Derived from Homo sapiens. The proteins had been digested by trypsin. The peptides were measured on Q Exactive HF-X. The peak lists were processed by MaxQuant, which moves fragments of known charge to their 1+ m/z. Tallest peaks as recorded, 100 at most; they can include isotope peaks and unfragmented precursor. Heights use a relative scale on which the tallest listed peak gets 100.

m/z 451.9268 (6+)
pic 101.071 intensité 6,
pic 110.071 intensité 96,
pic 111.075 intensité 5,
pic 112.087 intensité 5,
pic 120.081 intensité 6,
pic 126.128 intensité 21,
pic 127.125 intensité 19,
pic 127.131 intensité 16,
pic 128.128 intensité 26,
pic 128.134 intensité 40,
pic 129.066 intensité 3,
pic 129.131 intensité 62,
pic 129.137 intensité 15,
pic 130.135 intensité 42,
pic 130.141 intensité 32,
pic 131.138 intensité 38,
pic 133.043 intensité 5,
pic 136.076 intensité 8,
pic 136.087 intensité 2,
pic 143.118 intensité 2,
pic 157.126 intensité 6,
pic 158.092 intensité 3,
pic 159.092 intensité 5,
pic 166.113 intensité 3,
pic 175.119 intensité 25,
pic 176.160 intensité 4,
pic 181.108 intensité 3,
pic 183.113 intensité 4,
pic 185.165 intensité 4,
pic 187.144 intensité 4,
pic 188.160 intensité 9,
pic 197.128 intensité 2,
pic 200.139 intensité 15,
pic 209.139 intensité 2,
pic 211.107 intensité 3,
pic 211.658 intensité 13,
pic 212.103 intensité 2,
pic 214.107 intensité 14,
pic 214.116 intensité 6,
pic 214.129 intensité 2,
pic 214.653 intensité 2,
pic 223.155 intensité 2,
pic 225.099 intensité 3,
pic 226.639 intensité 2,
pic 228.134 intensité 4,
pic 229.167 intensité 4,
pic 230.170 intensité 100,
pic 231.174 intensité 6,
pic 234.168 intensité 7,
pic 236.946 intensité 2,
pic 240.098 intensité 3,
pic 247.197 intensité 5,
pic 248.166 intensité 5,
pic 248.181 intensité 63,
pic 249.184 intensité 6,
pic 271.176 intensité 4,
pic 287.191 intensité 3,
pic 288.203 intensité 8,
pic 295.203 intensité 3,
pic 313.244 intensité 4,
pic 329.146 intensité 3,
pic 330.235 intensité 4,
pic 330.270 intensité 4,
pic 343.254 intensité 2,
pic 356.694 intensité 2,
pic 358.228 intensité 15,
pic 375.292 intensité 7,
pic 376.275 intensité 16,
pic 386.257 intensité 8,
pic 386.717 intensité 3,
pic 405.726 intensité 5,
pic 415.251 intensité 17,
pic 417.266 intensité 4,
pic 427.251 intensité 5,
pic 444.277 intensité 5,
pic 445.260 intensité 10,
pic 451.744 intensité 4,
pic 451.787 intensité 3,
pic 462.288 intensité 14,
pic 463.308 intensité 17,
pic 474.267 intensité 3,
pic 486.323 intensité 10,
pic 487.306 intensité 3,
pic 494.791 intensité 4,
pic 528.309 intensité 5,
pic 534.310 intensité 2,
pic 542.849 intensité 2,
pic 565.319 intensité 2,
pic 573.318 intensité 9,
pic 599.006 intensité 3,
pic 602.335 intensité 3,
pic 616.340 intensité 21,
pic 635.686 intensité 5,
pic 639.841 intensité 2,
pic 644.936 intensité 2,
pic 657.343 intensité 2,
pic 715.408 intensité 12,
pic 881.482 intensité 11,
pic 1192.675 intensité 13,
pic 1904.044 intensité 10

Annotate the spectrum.
ion	m/z
y1 +K(+229.16)	376.275
y2 +S	463.308
y7²⁺	528.309
y8 +H	1192.675
b1 +(+229.16)-Q	358.228
b2 +S	445.260
b3 +Q	573.318
y2-H2O²⁺	223.155
y4-NH3²⁺	356.694
b2-H2O	427.251
a1	330.235
a2	417.266
internal EK(+229.16)D	602.335
imm. Q	101.071
imm. H	110.071
imm. R-NH3	112.087
intact tag	230.170
tag reporter	126.128
tag reporter	127.125
tag reporter	127.131
tag reporter	128.128
tag reporter	128.134
tag reporter	129.131
tag reporter	129.137
tag reporter	130.135
tag reporter	130.141
tag reporter	131.138
imm. H iso1	111.075
intact tag iso1	231.174

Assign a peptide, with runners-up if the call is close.
(+229.16)-QSQLVQEK(+229.16)DHLRGEHSK(+229.16) (99%)

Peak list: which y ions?
y1, y2, y7 and y8.